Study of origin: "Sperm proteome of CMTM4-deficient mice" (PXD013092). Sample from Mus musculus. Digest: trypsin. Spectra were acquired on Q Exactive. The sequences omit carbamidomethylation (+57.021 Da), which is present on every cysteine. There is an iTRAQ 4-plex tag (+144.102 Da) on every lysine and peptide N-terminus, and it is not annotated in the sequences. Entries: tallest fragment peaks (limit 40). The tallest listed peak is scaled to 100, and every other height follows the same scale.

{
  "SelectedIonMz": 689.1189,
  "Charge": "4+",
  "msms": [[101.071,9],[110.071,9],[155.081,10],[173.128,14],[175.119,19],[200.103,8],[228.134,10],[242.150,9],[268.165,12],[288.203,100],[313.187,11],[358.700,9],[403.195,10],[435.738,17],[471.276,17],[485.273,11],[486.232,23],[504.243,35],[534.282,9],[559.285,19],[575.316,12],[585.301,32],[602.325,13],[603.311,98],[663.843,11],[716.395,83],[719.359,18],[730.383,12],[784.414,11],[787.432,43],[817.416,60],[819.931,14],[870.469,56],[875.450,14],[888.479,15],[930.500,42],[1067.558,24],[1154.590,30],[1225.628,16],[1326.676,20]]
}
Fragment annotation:
175.12: y1
288.20: y2
602.33: y5
730.38: y6
817.42: y7
930.50: y8
1067.56: y9
534.28: y9 2+
1154.59: y10
1225.63: y11
1326.68: y12
663.84: y12 2+
784.41: y14 2+
819.93: y15 2+
403.20: b2
504.24: b3
603.31: b4
716.40: b5
787.43: b6
888.48: b7
719.36: y13-NH3 2+
875.45: y16-NH3 2+
486.23: b3-H2O
585.30: b4-H2O
870.47: b7-H2O
575.32: a4
200.10: int. QA
228.13: int. VQ
242.15: int. LQ
313.19: int. QAL
101.07: immonium Q
110.07: immonium H
Rank 1: EETVLATVQALQTASHLSQQADLR [99%]
Mods: only the fixed ones; Calculated mass: 2752.4477 Da; Precursor mass error: -0.4 ppm; Matched intensity: 89%; Backbone bonds with an ion: 18 of 23; Source protein: Dolichyl-diphosphooligosaccharide--protein glycosyltransferase subunit 2 (Rpn2, Q9DBG6); Location: 155-178; Taxon: Mus musculus; Measured neutral mass: 2752.446 Da; Order taken from the database: E1-E2, V8-Q9, L11-Q12, Q20-D22